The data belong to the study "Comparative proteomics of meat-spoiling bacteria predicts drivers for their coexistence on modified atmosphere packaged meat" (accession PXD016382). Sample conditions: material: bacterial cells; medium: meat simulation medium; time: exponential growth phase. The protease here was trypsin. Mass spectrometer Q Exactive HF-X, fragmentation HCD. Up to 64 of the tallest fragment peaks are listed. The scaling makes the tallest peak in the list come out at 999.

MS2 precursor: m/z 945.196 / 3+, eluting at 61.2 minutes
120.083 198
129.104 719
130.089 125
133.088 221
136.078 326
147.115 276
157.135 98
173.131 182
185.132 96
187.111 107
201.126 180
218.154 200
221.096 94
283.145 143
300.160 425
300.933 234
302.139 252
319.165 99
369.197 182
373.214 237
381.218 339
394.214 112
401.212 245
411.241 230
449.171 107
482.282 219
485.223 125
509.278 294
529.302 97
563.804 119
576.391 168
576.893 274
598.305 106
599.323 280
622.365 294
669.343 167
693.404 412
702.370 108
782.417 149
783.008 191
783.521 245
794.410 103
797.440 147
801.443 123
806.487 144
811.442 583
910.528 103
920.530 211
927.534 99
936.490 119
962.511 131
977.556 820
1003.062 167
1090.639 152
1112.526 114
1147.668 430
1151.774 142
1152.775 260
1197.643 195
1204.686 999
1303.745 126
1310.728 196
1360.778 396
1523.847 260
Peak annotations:
m/z 1204.69: y12
m/z 977.56: y9
m/z 129.10: y1-H2O
m/z 811.44: b8
m/z 1147.67: y11
m/z 693.40: y6
m/z 1360.78: y14
m/z 381.22: y3
m/z 136.08: Imm-Y
m/z 509.28: y4
m/z 622.37: y5
m/z 599.32: b11++
m/z 147.12: y1
m/z 1523.85: y15
m/z 302.14: b3
m/z 401.21: b4
m/z 373.21: a4
m/z 411.24: internal KPGQ
m/z 920.53: y8
m/z 218.15: y2
m/z 1310.73: b12
m/z 1197.64: b11
m/z 201.13: y2-NH3
m/z 669.34: internal PGQW(ox)LA
m/z 1090.64: y10
m/z 806.49: y7
m/z 283.15: internal PGQ
m/z 1303.75: y13
m/z 485.22: internal PGQW(ox)
m/z 130.09: y1-NH3
m/z 563.80: b10++
m/z 187.11: b2
m/z 598.31: internal PGQW(ox)L
m/z 794.41: b8-NH3
m/z 157.14: internal LA-CO
m/z 529.30: b5
m/z 185.13: internal LA
m/z 221.10: internal YG
Peptide call: VSDVKPGQW(ox)LAIYGVGGLGNLALQYAK (confidence 0.75); else anything else (confidence 0.25)
Observed mass: 2832.566 Da